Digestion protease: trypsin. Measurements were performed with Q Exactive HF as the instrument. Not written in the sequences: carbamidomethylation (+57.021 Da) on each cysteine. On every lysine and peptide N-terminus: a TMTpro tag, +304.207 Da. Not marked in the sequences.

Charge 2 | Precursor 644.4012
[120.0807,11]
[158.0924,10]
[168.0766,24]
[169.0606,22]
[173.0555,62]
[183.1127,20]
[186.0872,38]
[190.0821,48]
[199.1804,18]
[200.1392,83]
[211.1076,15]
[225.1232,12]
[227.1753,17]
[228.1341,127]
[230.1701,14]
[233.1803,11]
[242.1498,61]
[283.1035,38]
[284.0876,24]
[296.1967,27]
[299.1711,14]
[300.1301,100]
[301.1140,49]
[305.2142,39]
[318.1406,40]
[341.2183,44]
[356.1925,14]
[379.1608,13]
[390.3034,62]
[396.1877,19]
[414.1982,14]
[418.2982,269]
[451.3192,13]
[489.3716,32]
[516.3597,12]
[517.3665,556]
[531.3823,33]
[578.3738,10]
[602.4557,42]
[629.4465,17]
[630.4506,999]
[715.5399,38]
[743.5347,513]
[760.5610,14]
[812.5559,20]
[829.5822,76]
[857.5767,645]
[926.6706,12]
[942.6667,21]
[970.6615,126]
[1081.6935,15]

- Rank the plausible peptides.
  LVLLNLQGN, firm

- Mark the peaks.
  int. QG-CO 158.0924
y2-NH3 173.0555
int. QG 186.0872
y2 190.0821
int. LL-CO 199.1804
int. LN-CO 200.1392
int. LL 227.1753
int. LN 228.1341
int. LQ 242.1498
int. LQG 299.1711
y3-H2O 300.1301
y3-NH3 301.1140
tag ion 305.2142
y3 318.1406
int. LLN 341.2183
int. NLQ 356.1925
a1 390.3034
y4-NH3 414.1982
b1 418.2982
a2 489.3716
b2 517.3665
a3 602.4557
b3 630.4506
a4 715.5399
b4 743.5347
a5 829.5822
b5 857.5767
a6 942.6667
b6 970.6615
b7-NH3 1081.6935

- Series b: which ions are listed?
  b1, b2, b3, b4, b5 and b6.

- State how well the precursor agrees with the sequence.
  The theoretical value, m/z 644.4014, yields a relative error of -0.3 ppm.

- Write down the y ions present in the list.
  y2 and y3.